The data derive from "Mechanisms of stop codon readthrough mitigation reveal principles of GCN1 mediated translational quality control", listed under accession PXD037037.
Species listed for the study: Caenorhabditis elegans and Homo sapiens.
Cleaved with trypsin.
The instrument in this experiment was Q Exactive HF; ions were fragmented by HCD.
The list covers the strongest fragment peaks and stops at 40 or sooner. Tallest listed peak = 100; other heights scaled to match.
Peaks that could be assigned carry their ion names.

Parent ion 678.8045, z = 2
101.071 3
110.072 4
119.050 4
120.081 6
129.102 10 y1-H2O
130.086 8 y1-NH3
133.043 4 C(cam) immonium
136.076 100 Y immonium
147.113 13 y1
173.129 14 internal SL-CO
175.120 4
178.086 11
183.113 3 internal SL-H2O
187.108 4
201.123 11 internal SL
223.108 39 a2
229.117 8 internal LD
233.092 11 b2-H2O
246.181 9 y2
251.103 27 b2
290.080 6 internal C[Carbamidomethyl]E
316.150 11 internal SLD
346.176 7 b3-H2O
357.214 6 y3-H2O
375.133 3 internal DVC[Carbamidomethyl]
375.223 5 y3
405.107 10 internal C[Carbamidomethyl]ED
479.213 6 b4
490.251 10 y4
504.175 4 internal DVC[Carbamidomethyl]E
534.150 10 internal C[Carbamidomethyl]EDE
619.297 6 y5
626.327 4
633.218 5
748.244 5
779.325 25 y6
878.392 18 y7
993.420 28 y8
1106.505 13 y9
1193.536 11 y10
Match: YSLDVC[Carbamidomethyl]EDEVK
Match confidence: almost certain, 99%
Modifications: carbamidomethylation on C6
Calculated mass: 1355.5915 Da
Error: +2.2 ppm
Cleavages seen: 10 of 10
Species: Caenorhabditis elegans
Neutral mass: 1355.594 Da
Stretches of unproven order: none